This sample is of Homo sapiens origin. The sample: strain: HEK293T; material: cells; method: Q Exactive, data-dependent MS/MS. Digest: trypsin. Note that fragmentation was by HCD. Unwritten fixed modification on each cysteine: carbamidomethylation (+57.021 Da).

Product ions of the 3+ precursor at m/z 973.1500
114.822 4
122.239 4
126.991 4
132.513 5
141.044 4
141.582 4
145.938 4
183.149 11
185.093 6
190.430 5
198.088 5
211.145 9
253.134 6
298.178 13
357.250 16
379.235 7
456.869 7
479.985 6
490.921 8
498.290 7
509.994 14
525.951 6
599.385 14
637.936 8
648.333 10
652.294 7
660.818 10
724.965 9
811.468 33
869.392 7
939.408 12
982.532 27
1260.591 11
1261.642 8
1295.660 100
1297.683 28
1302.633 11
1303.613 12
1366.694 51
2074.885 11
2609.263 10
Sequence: IPSVTSGTTSSSNTMVAPTDGNPDNKPIK isolated at M+1 (90%)
Calculated mass: 2915.4182 Da | Species: Homo sapiens | Order not fixed by the main ion series: I1-P2, S6-V16, P18-D20, G21-N22, P23-D24, N25-K26, P27-K29
Interpreted peaks: {"183.149": "a2", "185.093": "internal-PS", "211.145": "b2", "298.178": "b3", "357.250": "y3", "379.235": "b4-H2O", "498.290": "b5", "599.385": "y5", "648.333": "y12(2+)", "811.468": "y7", "982.532": "y9", "1260.591": "y25(2+)", "1295.660": "y12", "1303.613": "b14-NH3", "1366.694": "y13"}